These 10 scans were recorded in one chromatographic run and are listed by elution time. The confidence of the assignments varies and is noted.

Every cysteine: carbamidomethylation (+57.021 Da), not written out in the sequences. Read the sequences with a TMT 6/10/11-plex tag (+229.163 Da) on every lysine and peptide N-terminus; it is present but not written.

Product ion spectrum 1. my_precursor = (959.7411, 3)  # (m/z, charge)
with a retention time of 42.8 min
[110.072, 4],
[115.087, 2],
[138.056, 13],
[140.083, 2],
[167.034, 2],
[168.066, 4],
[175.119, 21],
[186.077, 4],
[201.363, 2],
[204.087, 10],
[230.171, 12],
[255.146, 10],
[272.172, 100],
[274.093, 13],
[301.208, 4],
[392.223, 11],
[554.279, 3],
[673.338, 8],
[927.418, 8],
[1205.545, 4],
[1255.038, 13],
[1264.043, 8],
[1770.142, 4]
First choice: AQEDGQDS[+79.9663]EDGPRGGSSEELHDPR (less likely, 25%); or AQEDGQDSEDGPRGGSS[+79.9663]EELHDPR (less likely, 20%); or AQEDGQDSEDGPRGGS[+79.9663]SEELHDPR (less likely, 15%)
Observed mass: 2876.201 Da
Fragment ions, assuming the first: 110.072 = imm H | 175.119 = y1 | 230.171 = intact tag | 255.146 = y2-NH3 | 272.172 = y2 | 301.208 = b1 | 673.338 = b4

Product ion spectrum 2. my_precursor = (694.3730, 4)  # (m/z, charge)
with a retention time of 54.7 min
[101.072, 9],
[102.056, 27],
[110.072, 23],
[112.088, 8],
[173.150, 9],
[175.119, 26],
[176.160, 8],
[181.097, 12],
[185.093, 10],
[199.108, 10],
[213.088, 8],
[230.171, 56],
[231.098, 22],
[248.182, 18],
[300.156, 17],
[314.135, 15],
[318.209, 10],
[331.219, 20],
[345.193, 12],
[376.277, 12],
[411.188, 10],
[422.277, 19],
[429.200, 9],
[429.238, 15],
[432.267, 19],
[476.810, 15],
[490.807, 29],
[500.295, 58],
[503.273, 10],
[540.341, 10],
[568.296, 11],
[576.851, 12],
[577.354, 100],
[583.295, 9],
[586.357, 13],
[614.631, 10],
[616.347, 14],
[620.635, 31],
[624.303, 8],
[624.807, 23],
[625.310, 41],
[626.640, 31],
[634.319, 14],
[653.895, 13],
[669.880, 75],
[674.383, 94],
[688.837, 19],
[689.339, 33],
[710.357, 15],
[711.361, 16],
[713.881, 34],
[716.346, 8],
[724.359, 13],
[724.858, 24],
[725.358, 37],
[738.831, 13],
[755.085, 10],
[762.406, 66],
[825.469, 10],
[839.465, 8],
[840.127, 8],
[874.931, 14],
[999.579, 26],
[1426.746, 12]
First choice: TTPSPKT[+79.9663]PPGSGEPPKSGER (highly likely, 85%); or TTPS[+79.9663]PKTPPGSGEPPKSGER (less likely, 5%)
Theoretical neutral mass: 2773.4620 Da
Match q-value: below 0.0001
Protein: Microtubule-associated protein tau (Mapt, P10637)
Residues: 467-486
Protein's organism: Mus musculus
Observed mass: 2773.463 Da
Residues whose order the peaks leave open: P3-S4, P5-T7, P9-E13, P14-S17, G18-E19
Fragment ions, assuming the first: 102.056 = imm E | 112.088 = imm R-NH3 | 175.119 = y1 | 181.097 = y3++ | 230.171 = intact tag | 331.219 = b1 | 432.267 = b2 | 500.295 = y7++ | 577.354 = b7-H3PO4++ | 616.347 = b4 | 669.880 = precursor-H3PO4++++ | 713.881 = y12++ | 762.406 = y13++ | 825.469 = int(PPKSGE) | 839.465 = b13-H3PO4++ | 999.579 = y7 | 1426.746 = y12

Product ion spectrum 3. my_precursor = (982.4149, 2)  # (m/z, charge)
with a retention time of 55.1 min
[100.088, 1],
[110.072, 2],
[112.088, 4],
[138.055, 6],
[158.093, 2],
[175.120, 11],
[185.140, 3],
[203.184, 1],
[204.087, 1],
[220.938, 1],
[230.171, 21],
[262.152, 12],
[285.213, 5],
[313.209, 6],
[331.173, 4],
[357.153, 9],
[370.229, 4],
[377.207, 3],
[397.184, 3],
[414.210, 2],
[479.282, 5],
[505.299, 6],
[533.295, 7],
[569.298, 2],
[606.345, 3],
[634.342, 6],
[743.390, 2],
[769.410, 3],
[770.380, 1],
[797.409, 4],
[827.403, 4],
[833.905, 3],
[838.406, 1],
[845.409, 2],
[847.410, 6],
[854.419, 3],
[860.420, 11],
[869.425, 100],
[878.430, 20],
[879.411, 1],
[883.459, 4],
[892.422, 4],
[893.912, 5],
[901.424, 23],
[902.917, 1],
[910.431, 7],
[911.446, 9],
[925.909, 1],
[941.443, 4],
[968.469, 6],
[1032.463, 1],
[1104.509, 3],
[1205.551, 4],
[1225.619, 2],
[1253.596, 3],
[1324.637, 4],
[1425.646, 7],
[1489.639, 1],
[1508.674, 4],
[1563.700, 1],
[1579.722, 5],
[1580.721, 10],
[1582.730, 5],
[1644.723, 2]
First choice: M[+15.9949]GYTYNGPTSAM[+15.9949]S[+79.9663]SR (more likely than not, 65%); or M[+15.9949]GYTYNGPTS[+79.9663]AM[+15.9949]SSR (less likely, 10%); or M[+15.9949]GYTYNGPT[+79.9663]SAM[+15.9949]SSR (less likely, 5%); or M[+15.9949]GYTYNGPTSAM[+15.9949]SS[+79.9663]R (less likely, 5%)
Protein: Claudin-10 (Cldn10, Q9Z0S6)
Residues: 192-206
Protein's organism: Mus musculus
Observed mass: 1962.815 Da
Fragment ions, assuming the first: 112.088 = imm R-NH3 | 158.093 = y1-NH3 | 175.120 = y1 | 230.171 = intact tag | 262.152 = y2 | 331.173 = y3-H3PO4 | 370.229 = b2-CH4SO | 377.207 = b1 | 533.295 = b3-CH4SO | 569.298 = a3 | 634.342 = b4-CH4SO | 797.409 = b5-CH4SO | 911.446 = b6-CH4SO | 968.469 = b7-CH4SO | 1032.463 = b7 | 1253.596 = b10-CH4SO | 1324.637 = b11-CH4SO | 1489.639 = y14-H3PO4

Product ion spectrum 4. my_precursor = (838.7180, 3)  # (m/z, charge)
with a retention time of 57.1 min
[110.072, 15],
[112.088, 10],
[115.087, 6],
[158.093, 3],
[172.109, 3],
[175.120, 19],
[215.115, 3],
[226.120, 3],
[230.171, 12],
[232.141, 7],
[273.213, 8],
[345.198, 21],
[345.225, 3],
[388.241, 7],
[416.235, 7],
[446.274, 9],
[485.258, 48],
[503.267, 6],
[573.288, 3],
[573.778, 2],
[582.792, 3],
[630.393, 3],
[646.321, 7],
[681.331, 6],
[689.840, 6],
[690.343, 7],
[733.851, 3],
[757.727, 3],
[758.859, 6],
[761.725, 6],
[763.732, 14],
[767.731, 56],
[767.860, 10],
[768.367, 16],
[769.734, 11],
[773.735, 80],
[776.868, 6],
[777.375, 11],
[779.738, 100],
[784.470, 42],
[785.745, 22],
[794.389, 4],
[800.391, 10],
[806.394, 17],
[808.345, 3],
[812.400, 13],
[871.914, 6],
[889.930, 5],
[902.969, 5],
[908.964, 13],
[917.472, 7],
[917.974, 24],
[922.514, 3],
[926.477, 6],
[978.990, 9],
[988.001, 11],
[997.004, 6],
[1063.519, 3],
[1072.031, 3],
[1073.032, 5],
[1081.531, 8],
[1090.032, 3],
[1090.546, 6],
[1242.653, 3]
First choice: DAS[+79.9663]PGRGSHSQSSS[+79.9663]PGALTLGR (more likely than not, 80%); or DASPGRGS[+79.9663]HSQSSS[+79.9663]PGALTLGR (less likely, 10%); or DAS[+79.9663]PGRGSHSQSS[+79.9663]SPGALTLGR (less likely, 5%)
Protein: Synapsin-1 (Syn1, O88935)
Residues: 425-446
Protein's organism: Mus musculus
Observed mass: 2513.132 Da
Fragment ions, assuming the first: 110.072 = imm H | 112.088 = imm R-NH3 | 158.093 = y1-NH3 | 175.120 = y1 | 215.115 = y2-NH3 | 226.120 = int(PGA) | 230.171 = intact tag | 232.141 = y2 | 345.198 = b1 | 345.225 = y3 | 388.241 = a2 | 416.235 = b2 | 446.274 = y4 | 485.258 = b3-H3PO4 | 630.393 = y6 | 646.321 = b11-H3PO4++ | 689.840 = b12-H3PO4++ | 690.343 = b12-H3PO4++ isotope | 784.470 = y8 | 917.472 = y19-H3PO4++ | 1242.653 = y13-H3PO4

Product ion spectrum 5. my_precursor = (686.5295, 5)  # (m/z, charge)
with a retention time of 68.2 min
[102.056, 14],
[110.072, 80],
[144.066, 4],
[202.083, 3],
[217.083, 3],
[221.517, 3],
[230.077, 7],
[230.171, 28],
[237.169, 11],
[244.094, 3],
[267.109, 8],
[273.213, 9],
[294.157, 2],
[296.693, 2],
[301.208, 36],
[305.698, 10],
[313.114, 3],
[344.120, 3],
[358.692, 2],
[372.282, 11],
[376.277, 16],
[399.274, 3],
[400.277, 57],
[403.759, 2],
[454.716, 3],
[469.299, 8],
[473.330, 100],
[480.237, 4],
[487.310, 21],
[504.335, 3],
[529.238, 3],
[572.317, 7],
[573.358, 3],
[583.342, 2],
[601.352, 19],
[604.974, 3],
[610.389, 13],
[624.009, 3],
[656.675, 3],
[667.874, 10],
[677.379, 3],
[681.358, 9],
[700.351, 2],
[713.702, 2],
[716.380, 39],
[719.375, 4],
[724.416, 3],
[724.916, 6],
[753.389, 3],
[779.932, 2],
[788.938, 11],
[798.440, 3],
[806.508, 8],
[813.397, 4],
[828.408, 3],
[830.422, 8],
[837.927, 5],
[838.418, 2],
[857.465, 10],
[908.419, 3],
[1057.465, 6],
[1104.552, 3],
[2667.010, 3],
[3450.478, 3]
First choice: AVSNDNEDTNGDGVHEITSRDS[+79.9663]PVHPK (more likely than not, 70%); or AVSNDNEDTNGDGVHEITS[+79.9663]RDSPVHPK (less likely, 15%); or AVSNDNEDTNGDGVHEIT[+79.9663]SRDSPVHPK (less likely, 10%)
Protein: Jouberin (Ahi1, Q8K3E5)
Residues: 160-186
Protein's organism: Mus musculus
Observed mass: 3427.611 Da
Fragment ions, assuming the first: 102.056 = imm E | 110.072 = imm H | 202.083 = int(SN) | 217.083 = int(DT) | 230.077 = int(ND) | 230.171 = intact tag | 237.169 = y2++ | 244.094 = int(NE) | 267.109 = int(HE) | 273.213 = a1 | 294.157 = int(GVH) | 301.208 = b1 | 305.698 = y3++ | 344.120 = int(NDN) | 372.282 = a2 | 376.277 = y1 | 400.277 = b2 | 403.759 = y5++ | 469.299 = b3-H2O | 473.330 = y2 | 487.310 = b3 | 573.358 = a4 | 583.342 = b4-H2O | 601.352 = b4 | 610.389 = y3 | 656.675 = y15+++ | 667.874 = y10-H3PO4++ | 716.380 = b5 | 724.416 = y11-H3PO4++ | 788.938 = y12-H3PO4++ | 806.508 = y5 | 813.397 = b6-NH3 | 830.422 = b6 | 837.927 = y12++ | 857.465 = y13-H3PO4++ | 1057.465 = b8-NH3

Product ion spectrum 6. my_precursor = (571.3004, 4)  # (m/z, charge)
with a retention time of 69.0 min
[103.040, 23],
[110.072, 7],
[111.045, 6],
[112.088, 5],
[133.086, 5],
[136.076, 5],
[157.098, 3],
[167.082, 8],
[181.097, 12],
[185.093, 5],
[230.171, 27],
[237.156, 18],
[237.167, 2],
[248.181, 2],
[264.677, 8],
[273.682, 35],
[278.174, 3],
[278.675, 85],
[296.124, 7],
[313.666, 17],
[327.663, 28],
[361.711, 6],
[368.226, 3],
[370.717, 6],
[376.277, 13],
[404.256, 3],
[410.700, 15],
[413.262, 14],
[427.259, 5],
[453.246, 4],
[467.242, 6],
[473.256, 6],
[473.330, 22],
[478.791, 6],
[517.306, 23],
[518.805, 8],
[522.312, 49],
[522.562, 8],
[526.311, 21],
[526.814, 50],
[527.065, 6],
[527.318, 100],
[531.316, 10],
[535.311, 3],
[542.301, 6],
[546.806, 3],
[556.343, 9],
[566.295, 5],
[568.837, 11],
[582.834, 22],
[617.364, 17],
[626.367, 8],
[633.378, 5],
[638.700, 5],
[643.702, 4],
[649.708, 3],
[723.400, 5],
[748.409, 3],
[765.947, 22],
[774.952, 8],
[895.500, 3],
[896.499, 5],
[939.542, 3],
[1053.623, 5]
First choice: SRT[+79.9663]PSLPT[+79.9663]PPTREPK (more likely than not, 80%); or SRT[+79.9663]PS[+79.9663]LPTPPTREPK (less likely, 15%)
Protein: Microtubule-associated protein tau (Mapt, P10637)
Residues: 502-516
Protein's organism: Mus musculus
Observed mass: 2281.172 Da
Fragment ions, assuming the first: 112.088 = imm R-NH3 | 157.098 = int(PS-CO) | 167.082 = int(PS-H2O) | 185.093 = int(PS) | 230.171 = intact tag | 237.156 = b2++ | 237.167 = y2++ | 278.675 = b3-H3PO4++ | 327.663 = b3++ | 370.717 = b5-H3PO4++ | 376.277 = y1 | 410.700 = b5-H2O++ | 427.259 = b6-H3PO4++ | 467.242 = b6-H2O++ | 473.330 = y2 | 478.791 = y6++ | 518.805 = y7-NH3++ | 527.318 = y7++ | 546.806 = precursor-H3PO4++++ | 556.343 = b3-H3PO4 | 566.295 = b8-H3PO4++ | 568.837 = y8-H3PO4++ | 617.364 = y9-H3PO4++ | 765.947 = y12-H3PO4++ | 939.542 = y6-NH3 | 1053.623 = y7

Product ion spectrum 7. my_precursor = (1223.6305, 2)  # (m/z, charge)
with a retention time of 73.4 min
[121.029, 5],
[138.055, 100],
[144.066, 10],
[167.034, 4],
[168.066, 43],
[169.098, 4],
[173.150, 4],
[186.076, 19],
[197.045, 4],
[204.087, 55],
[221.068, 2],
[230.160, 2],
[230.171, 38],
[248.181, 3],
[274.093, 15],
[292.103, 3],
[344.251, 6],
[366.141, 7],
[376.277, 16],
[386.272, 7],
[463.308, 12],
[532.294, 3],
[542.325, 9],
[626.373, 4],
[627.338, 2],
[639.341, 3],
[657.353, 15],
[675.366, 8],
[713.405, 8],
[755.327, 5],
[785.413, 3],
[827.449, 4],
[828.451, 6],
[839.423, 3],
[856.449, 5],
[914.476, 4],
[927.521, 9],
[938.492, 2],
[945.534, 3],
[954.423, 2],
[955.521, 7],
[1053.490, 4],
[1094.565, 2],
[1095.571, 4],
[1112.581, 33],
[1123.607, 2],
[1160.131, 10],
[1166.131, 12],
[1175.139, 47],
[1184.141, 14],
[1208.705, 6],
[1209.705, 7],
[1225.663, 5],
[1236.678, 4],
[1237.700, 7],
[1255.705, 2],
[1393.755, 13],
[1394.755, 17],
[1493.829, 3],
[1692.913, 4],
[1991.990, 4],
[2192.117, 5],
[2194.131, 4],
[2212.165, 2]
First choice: RSS[+79.9663]DQAVPAIPTSNSYSK (about even, 55%); or RS[+79.9663]SDQAVPAIPTSNSYSK (about even, 40%)
Protein: Serine/threonine-protein kinase MARK2 (Mark2, Q05512)
Residues: 407-424
Protein's organism: Mus musculus
Observed mass: 2445.246 Da
Fragment ions, assuming the first: 230.171 = intact tag | 376.277 = y1 | 386.272 = b1 | 463.308 = y2 | 542.325 = b3-H3PO4 | 626.373 = y3 | 657.353 = b4-H3PO4 | 713.405 = y4 | 755.327 = b4 | 785.413 = b5-H3PO4 | 827.449 = y5 | 856.449 = b6-H3PO4 | 914.476 = y6 | 938.492 = y16-H3PO4++ | 954.423 = b6 | 955.521 = b7-H3PO4 | 1053.490 = b7 | 1094.565 = y8-H2O | 1112.581 = y8 | 1123.607 = b9-H3PO4 | 1225.663 = y9 | 1393.755 = y11 | 1394.755 = y11 isotope

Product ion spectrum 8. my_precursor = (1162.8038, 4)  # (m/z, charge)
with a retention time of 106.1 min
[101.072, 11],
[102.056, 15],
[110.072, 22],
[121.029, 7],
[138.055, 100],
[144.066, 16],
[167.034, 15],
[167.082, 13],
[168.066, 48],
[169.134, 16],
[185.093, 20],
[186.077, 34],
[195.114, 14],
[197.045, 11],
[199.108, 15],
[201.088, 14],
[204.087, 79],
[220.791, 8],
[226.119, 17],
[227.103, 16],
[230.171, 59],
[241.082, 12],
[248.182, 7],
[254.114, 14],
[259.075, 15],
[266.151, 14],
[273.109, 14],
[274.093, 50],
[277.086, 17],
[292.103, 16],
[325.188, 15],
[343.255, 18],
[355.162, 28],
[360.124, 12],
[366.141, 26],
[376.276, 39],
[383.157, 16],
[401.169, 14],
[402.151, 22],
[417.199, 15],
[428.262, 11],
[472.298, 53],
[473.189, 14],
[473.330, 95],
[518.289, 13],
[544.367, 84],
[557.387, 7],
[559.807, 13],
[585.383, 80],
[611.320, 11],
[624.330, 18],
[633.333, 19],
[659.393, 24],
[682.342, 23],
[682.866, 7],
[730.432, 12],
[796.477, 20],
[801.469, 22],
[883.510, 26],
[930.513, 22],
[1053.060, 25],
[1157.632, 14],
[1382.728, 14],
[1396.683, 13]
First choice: IELPNST[+79.9663]STEVEM[+15.9949]TPSSEASEPVQNGNLSHNIEAADAPK (less likely, 30%); or IELPNSTS[+79.9663]TEVEM[+15.9949]TPSSEASEPVQNGNLSHNIEAADAPK (less likely, 25%); or IELPNSTST[+79.9663]EVEM[+15.9949]TPSSEASEPVQNGNLSHNIEAADAPK (less likely, 10%); or IELPNSTSTEVEM[+15.9949]T[+79.9663]PSSEASEPVQNGNLSHNIEAADAPK (less likely, 5%)
Observed mass: 4647.186 Da
Fragment ions, assuming the first: 101.072 = imm Q | 102.056 = imm E | 110.072 = imm H | 230.171 = intact tag | 325.188 = int(LPN) | 343.255 = b1 | 355.162 = int(ADAP) | 376.276 = y1 | 401.169 = int(PSSE) | 417.199 = int(STEV) | 472.298 = b2 | 473.330 = y2 | 544.367 = y3 | 557.387 = a3 | 585.383 = b3 | 659.393 = y4 | 730.432 = y5 | 796.477 = b5 | 801.469 = y6 | 883.510 = b6 | 930.513 = y7 | 1157.632 = y9 | 1382.728 = b11-H3PO4

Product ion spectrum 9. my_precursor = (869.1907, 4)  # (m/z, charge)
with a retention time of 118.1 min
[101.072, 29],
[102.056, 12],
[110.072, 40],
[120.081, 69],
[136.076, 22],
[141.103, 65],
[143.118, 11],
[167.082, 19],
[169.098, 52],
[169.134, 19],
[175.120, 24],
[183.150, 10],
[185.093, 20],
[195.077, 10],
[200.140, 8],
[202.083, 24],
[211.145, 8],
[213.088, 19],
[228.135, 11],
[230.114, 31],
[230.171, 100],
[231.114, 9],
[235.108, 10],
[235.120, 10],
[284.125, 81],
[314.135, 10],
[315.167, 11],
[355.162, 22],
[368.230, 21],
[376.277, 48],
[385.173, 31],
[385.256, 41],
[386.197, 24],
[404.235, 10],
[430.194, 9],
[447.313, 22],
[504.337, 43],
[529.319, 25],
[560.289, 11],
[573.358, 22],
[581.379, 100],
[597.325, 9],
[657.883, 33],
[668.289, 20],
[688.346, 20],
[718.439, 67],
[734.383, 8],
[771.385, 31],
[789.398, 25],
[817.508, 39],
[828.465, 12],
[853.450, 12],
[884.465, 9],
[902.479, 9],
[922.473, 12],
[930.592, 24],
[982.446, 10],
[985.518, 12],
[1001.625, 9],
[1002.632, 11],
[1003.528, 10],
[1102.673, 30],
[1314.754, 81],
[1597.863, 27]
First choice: SSS[+79.9663]SQTLTQFDSNIAPADPDTAIVHPVPIR (about even, 55%); or SSSS[+79.9663]QTLTQFDSNIAPADPDTAIVHPVPIR (less likely, 30%)
Protein: RalBP1-associated Eps domain-containing protein 1 (Reps1, O54916)
Residues: 428-457
Protein's organism: Mus musculus
Observed mass: 3472.734 Da
Fragment ions, assuming the first: 101.072 = imm Q | 110.072 = imm H | 120.081 = imm F | 141.103 = int(AP-CO) | 169.098 = int(AP) | 175.120 = y1 | 183.150 = int(PI-CO) | 185.093 = int(DP-CO) | 200.140 = int(NI-CO) | 202.083 = int(SN) | 211.145 = int(PI) | 213.088 = int(DP) | 228.135 = int(NI) | 230.114 = int(QT) | 230.171 = intact tag | 235.120 = int(HP) | 284.125 = int(PAD) | 314.135 = int(PDT) | 315.167 = int(SNI) | 355.162 = int(APAD) | 368.230 = y10+++ | 385.173 = int(PDTA) | 385.256 = y3 | 404.235 = b2 | 430.194 = int(DSNI) | 560.289 = b4-H3PO4 | 581.379 = y5 | 597.325 = int(PDTAIV) | 657.883 = y12++ | 688.346 = b5-H3PO4 | 718.439 = y6 | 789.398 = b6-H3PO4 | 817.508 = y7 | 902.479 = b7-H3PO4 | 930.592 = y8 | 982.446 = b7-H2O | 1001.625 = y9 | 1002.632 = y9 isotope | 1003.528 = b8-H3PO4 | 1102.673 = y10 | 1314.754 = y12 | 1597.863 = y15

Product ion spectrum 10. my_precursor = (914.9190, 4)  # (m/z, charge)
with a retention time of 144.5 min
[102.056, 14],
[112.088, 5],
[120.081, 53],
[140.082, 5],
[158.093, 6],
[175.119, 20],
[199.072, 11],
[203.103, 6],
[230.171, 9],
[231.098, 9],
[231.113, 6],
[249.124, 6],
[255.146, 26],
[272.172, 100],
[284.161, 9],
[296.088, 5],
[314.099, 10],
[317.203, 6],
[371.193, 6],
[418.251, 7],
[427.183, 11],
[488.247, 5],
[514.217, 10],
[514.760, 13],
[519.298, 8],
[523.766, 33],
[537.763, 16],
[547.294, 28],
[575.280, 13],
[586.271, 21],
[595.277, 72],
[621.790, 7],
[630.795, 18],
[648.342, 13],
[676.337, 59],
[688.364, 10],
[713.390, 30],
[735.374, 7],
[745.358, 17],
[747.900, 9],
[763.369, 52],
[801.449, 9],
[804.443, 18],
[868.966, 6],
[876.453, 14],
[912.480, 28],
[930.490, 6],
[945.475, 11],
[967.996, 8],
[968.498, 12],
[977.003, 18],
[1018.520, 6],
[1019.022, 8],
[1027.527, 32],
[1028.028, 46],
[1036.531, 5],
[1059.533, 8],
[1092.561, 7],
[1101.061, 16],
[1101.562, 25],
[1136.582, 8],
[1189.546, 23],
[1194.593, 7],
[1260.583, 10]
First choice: STEESLS[+79.9663]EDAFTESELS[+79.9663]PIREELLSSEPR (almost certain, 99%)
Theoretical neutral mass: 3655.6270 Da
Protein: Oxidation resistance protein 1 (Oxr1, Q4KMM3)
Residues: 330-358
Protein's organism: Mus musculus
Observed mass: 3655.647 Da
Residues whose order the peaks leave open: S7-S17, P18-R20, S26-E27
Fragment ions: 102.056 = imm E | 112.088 = imm R-NH3 | 120.081 = imm F | 158.093 = y1-NH3 | 175.119 = y1 | 203.103 = int(TE-CO) | 230.171 = intact tag | 231.098 = int(TE) | 231.113 = int(FT-H2O) | 249.124 = int(FT) | 255.146 = y2-NH3 | 272.172 = y2 | 317.203 = b1 | 418.251 = b2 | 488.247 = y4 | 519.298 = a3 | 547.294 = b3 | 575.280 = y5 | 648.342 = a4 | 676.337 = b4 | 688.364 = y6 | 713.390 = y12++ | 735.374 = a5 | 745.358 = b5-H2O | 747.900 = y13-H3PO4++ | 763.369 = b5 | 801.449 = y7 | 804.443 = y14-H3PO4++ | 868.966 = y15-H3PO4++ | 876.453 = b6 | 912.480 = y8-H2O | 930.490 = y8 | 945.475 = b7-H3PO4 | 977.003 = y17-H3PO4++ | 1027.527 = y18-H3PO4++ | 1028.028 = y18-H3PO4++ isotope | 1059.533 = y9 | 1101.061 = y19-H3PO4++ | 1101.562 = y19-H3PO4++ isotope | 1136.582 = y20-H3PO4++ | 1189.546 = b9-H3PO4 | 1260.583 = b10-H3PO4

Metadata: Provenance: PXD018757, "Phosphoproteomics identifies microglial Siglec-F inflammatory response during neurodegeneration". Sample species: Mus musculus. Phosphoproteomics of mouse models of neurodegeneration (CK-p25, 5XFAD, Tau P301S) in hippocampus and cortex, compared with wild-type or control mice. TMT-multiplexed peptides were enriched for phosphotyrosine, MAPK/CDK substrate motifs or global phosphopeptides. The sample: method: TMT labelled, phosphopeptide enrichment, LC-MS/MS. Cleaved with trypsin. Ions fragmented via HCD.